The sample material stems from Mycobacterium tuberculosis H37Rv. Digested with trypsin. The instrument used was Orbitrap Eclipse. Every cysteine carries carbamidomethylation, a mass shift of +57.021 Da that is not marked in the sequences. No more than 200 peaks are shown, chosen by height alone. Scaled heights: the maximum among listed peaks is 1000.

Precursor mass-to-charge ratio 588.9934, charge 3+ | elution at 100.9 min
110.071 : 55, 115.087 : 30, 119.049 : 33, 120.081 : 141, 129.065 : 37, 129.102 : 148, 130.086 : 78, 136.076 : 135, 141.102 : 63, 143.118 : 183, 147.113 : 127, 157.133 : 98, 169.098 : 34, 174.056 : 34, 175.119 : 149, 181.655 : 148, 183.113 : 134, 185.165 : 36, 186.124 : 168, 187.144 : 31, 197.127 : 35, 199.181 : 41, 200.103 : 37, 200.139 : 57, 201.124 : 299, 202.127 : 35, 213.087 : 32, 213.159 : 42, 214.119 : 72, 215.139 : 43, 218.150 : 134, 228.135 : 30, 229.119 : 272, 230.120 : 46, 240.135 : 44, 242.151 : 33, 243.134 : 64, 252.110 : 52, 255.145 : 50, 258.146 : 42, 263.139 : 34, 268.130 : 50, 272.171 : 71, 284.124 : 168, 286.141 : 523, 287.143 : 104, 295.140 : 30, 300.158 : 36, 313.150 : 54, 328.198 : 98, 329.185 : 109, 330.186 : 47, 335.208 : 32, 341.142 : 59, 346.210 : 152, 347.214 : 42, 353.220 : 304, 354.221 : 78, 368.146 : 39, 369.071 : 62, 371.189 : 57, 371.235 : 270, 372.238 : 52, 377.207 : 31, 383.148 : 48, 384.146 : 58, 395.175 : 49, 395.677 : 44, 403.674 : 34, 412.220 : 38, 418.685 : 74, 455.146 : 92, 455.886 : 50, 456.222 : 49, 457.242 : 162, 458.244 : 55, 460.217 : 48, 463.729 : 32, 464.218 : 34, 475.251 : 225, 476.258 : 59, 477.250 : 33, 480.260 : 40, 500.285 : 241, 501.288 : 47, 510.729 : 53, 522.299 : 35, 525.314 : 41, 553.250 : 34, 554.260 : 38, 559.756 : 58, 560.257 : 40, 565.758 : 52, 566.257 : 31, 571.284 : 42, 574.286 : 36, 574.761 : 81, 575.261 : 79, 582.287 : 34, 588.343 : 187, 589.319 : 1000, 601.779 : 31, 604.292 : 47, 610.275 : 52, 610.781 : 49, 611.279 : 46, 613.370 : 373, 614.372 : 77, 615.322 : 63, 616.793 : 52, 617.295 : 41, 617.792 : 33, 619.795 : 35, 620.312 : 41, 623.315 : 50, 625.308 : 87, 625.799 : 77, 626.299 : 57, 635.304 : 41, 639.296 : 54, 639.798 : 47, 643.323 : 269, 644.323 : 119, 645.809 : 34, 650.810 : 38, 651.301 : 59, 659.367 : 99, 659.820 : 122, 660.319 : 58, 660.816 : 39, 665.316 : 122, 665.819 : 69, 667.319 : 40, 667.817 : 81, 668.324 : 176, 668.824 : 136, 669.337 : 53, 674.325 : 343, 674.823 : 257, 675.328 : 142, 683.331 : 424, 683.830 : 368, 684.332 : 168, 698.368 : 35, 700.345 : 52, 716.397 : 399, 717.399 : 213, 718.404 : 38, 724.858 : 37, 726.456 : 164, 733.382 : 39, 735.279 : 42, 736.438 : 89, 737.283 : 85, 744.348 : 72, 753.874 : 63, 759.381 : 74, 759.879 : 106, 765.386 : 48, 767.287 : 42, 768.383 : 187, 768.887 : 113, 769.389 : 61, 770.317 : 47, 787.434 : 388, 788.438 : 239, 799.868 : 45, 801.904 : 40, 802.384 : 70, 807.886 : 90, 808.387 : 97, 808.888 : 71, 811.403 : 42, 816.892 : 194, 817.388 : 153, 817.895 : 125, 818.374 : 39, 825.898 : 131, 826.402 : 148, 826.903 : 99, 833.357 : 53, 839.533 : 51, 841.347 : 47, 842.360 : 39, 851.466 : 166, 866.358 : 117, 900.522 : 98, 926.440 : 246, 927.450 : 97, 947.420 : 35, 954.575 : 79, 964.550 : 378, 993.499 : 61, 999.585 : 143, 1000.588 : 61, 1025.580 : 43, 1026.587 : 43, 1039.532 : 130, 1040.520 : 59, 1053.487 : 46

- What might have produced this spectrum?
  HTLAGYPADLLIEVPR
Estimated confidence: firm

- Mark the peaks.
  {"110.071": "Imm-H", "136.076": "Imm-Y", "175.119": "y1", "186.124": "y3 2+", "242.151": "internal-LAG", "255.145": "y2-NH3", "272.171": "y2", "284.124": "internal-PAD", "300.158": "internal-ADL", "371.235": "y3", "372.238": "y3 isotope", "463.729": "b9 2+", "480.260": "b5", "500.285": "y4", "501.288": "y4 isotope", "613.370": "y5", "614.372": "y5 isotope", "625.308": "b6-H2O", "643.323": "b6", "644.323": "b6 isotope", "726.456": "y6", "811.403": "b8", "839.533": "y7", "926.440": "b9", "927.450": "b9 isotope", "954.575": "y8", "1039.532": "b10"}